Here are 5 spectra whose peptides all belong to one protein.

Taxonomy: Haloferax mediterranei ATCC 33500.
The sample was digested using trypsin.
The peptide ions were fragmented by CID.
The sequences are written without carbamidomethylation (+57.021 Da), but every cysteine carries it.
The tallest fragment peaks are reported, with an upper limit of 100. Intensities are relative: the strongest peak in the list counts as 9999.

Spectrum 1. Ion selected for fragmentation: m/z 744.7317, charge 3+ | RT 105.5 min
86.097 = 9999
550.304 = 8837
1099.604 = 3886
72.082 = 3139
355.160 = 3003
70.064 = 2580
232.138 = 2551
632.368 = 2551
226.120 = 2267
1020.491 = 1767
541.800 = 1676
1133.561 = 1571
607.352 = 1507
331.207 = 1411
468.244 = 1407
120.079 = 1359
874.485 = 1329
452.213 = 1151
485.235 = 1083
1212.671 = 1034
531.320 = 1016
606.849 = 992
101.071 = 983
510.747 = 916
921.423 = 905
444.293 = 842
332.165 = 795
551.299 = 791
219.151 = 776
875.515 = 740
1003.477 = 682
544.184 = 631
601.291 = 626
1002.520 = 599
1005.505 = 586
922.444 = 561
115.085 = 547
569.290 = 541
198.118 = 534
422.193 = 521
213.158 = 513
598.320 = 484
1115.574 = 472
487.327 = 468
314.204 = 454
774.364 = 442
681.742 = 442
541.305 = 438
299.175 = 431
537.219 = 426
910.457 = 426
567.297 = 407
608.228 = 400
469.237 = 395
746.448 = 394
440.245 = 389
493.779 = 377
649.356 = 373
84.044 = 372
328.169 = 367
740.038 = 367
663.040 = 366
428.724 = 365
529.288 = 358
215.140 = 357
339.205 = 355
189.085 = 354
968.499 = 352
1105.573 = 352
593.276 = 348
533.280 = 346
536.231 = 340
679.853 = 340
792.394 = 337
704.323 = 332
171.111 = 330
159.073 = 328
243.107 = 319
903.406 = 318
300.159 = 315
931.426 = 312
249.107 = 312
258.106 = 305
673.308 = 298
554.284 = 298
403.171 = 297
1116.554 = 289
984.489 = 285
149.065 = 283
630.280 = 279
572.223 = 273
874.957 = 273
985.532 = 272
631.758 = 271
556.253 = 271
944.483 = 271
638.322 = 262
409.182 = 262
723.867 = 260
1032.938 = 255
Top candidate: IGQGESTTFVLPQELTSLVGR (prob. 99%)
Identified fragments: [(86.097, "imm(L/I)"), (550.304, "y10^2"), (1099.604, "y10"), (72.082, "imm(V)"), (355.160, "int. PQE"), (70.064, "imm(P)"), (232.138, "y2"), (632.368, "y6"), (1020.491, "b10"), (541.800, "y10-NH3^2"), (1133.561, "b11"), (331.207, "y3"), (468.244, "int. LPQE"), (120.079, "imm(F)"), (874.485, "y8"), (485.235, "b5"), (1212.671, "y11"), (531.320, "y5"), (606.849, "y11^2"), (101.071, "imm(Q)"), (921.423, "b9"), (444.293, "y4"), (1003.477, "b10-NH3"), (569.290, "int. PQELT"), (213.158, "int. VL"), (1115.574, "b11-H2O"), (774.364, "b8"), (541.305, "y10-H2O^2"), (299.175, "b3"), (84.044, "imm(E-H2O)"), (189.085, "int. ST"), (1105.573, "a11"), (171.111, "b2"), (243.107, "int. GQG"), (903.406, "b9-H2O"), (258.106, "int. QE"), (673.308, "b7"), (1116.554, "b11-NH3"), (985.532, "y9-NH3")]

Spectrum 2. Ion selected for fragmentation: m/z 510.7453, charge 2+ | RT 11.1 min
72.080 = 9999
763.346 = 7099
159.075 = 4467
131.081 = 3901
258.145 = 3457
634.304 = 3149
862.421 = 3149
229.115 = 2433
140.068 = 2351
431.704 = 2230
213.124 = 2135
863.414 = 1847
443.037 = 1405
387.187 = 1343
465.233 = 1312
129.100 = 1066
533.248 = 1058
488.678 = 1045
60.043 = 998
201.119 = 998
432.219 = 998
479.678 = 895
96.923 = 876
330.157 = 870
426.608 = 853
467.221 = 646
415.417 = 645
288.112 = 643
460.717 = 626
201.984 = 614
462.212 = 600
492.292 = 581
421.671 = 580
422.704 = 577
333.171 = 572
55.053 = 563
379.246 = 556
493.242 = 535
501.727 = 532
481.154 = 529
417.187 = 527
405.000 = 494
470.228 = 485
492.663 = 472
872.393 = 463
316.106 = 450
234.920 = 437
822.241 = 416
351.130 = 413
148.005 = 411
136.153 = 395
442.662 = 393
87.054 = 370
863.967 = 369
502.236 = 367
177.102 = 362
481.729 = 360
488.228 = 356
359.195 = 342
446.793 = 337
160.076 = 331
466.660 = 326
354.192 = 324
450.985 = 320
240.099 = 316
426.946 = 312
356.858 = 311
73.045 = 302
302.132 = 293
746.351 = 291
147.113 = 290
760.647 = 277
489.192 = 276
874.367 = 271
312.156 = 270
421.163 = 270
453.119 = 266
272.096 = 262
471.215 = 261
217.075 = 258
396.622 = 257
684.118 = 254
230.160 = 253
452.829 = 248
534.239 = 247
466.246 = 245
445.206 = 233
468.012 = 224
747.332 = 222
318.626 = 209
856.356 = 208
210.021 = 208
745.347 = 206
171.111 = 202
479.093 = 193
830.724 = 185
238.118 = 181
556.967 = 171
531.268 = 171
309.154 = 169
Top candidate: SAVETAEGEK (prob. 99%)
Identified fragments: [(72.080, "imm(V)"), (763.346, "y7"), (159.075, "b2"), (131.081, "a2"), (258.145, "b3"), (634.304, "y6"), (862.421, "y8"), (229.115, "int. VE"), (431.704, "y8^2"), (387.187, "b4"), (129.100, "y1-H2O"), (533.248, "y5"), (60.043, "a1"), (201.119, "int. VE-CO"), (467.221, "y9^2"), (462.212, "y4"), (422.704, "y8-H2O^2"), (333.171, "y3"), (501.727, "parent-H2O^2"), (470.228, "b5-H2O"), (502.236, "parent-NH3^2"), (488.228, "b5"), (160.076, "b2 M+1"), (302.132, "int. ETA"), (147.113, "y1"), (874.367, "b9"), (856.356, "b9-H2O"), (745.347, "b8"), (171.111, "int. AV")]

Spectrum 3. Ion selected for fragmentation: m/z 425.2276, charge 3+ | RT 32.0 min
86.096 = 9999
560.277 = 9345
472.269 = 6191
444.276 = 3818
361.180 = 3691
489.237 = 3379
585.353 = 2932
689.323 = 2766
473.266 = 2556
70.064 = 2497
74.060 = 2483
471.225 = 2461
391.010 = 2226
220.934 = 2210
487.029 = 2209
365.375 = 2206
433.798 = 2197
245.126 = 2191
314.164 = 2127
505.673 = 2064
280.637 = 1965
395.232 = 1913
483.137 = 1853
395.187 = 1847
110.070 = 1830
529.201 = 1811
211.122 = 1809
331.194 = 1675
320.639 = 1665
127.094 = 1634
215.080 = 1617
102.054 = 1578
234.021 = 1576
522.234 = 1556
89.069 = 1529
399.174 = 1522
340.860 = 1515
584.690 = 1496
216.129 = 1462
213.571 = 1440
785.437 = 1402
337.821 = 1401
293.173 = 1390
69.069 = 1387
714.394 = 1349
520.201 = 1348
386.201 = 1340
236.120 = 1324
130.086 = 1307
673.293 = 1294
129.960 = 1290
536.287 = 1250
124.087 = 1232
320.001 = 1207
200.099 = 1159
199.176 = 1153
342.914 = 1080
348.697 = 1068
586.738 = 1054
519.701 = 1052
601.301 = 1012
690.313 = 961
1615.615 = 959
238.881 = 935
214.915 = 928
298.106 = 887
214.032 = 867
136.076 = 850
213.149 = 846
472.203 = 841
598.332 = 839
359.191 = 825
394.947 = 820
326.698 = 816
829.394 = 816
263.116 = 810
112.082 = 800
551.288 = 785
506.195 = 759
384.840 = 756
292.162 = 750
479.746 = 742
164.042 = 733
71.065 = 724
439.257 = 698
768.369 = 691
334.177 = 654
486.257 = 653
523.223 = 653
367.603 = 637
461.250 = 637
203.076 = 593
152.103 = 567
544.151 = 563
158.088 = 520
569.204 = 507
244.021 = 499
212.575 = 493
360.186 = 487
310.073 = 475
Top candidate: RAMILEAQGER (prob. 99%)
Identified fragments: [(86.096, "imm(L/I)"), (560.277, "y5"), (472.269, "b4"), (444.276, "a4"), (361.180, "y3"), (489.237, "y4"), (585.353, "b5"), (689.323, "y6"), (471.225, "y4-H2O"), (245.126, "y4^2"), (280.637, "y5^2"), (211.122, "b2-NH3"), (331.194, "a3"), (102.054, "imm(E)"), (785.437, "b7"), (714.394, "b6"), (236.120, "y4-H2O^2"), (348.697, "b6-H2O^2"), (359.191, "b3")]

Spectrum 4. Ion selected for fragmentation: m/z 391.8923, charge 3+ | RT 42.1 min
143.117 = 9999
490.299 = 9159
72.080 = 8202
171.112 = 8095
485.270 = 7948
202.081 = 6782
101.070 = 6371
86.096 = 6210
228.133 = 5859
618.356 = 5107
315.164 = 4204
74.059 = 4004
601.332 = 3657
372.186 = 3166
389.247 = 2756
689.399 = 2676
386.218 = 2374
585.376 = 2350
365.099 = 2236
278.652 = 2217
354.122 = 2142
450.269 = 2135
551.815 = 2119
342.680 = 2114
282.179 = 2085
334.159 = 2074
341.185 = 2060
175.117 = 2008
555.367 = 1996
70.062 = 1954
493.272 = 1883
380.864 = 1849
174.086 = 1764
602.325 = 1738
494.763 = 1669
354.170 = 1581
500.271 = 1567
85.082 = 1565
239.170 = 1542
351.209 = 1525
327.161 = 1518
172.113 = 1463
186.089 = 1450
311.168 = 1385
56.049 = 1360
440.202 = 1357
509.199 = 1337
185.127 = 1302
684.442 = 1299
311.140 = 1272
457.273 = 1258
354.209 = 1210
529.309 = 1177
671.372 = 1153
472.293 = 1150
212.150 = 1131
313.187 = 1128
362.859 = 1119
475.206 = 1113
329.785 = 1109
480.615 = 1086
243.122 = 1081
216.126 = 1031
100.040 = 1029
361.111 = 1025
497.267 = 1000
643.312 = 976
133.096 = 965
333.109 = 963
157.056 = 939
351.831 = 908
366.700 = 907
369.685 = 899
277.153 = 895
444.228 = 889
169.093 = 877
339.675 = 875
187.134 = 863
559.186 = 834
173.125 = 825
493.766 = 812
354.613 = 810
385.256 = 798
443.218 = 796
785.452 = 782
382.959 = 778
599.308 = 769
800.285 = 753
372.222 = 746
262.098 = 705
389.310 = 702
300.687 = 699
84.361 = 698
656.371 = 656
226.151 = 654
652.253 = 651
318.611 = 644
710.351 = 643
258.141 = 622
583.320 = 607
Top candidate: AVSNLAQTTLR (prob. 99%)
Identified fragments: [(143.117, "a2"), (490.299, "y4"), (72.080, "imm(V)"), (171.112, "b2"), (485.270, "b5"), (202.081, "int. SN"), (101.070, "imm(Q)"), (86.096, "imm(L/I)"), (228.133, "int. NL"), (618.356, "y5"), (315.164, "int. SNL"), (74.059, "imm(T)"), (601.332, "y5-NH3"), (372.186, "b4"), (389.247, "y3"), (689.399, "y6"), (386.218, "parent-NH3^3"), (551.815, "y10^2"), (175.117, "y1"), (493.272, "y9-H2O^2"), (174.086, "int. SN-CO"), (354.170, "b4-H2O"), (185.127, "int. LA"), (457.273, "a5"), (671.372, "y6-H2O"), (472.293, "y4-H2O"), (313.187, "int. LAQ"), (493.766, "y9-NH3^2"), (785.452, "y7-NH3"), (372.222, "y3-NH3"), (258.141, "b3")]

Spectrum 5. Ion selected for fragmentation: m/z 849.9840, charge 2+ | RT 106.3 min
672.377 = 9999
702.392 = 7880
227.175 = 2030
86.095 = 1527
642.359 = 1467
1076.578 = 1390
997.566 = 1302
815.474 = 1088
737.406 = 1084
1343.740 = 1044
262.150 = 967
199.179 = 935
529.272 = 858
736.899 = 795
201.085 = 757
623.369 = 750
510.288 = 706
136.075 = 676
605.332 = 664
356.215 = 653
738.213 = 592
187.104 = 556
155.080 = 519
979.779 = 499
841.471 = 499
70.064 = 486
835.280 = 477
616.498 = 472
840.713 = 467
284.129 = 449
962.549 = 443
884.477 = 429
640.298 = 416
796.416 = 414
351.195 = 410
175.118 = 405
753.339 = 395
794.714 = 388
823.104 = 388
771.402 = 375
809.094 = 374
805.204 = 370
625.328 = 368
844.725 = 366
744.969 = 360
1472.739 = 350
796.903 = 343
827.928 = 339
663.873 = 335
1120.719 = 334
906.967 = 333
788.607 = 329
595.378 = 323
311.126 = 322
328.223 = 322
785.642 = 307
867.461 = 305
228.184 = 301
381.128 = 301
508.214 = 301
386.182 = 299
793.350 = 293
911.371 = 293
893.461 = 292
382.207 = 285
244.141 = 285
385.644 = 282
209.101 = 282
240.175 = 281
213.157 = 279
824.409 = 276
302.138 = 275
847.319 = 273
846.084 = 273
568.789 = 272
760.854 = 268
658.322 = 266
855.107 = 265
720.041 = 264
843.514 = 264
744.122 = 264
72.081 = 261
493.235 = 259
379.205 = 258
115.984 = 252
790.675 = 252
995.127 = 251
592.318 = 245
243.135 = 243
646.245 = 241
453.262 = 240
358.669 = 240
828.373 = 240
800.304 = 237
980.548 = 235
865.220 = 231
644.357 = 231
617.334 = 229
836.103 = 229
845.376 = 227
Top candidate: LLEPGINFIPPFVSR (prob. 99%)
Identified fragments: [(672.377, "y12^2"), (702.392, "y6"), (227.175, "b2"), (86.095, "imm(L/I)"), (642.359, "int. PGINFI"), (1076.578, "y9"), (997.566, "b9"), (815.474, "y7"), (737.406, "b7"), (1343.740, "y12"), (262.150, "y2"), (199.179, "a2"), (529.272, "int. PGINF"), (736.899, "y13^2"), (623.369, "b6"), (510.288, "b5"), (605.332, "y5"), (356.215, "b3"), (155.080, "int. PG"), (841.471, "parent-NH3^2"), (70.064, "imm(P)"), (962.549, "y8"), (884.477, "b8"), (175.118, "y1"), (663.873, "y12-NH3^2"), (595.378, "a6"), (328.223, "a3"), (867.461, "b8-NH3"), (382.207, "int. PGIN"), (244.141, "y2-H2O"), (72.081, "imm(V)"), (453.262, "b4"), (980.548, "b9-NH3")]

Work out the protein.
Phosphoesterase (hflC, I3R2N0).

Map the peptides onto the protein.
LLEPGINFIPPFVSR (53-67), AVSNLAQTTLR (119-129), RAMILEAQGER (195-205), SAVETAEGEK (207-216), IGQGESTTFVLPQELTSLVGR (267-287).

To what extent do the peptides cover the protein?
That is 68 of 426 residues, so 16%.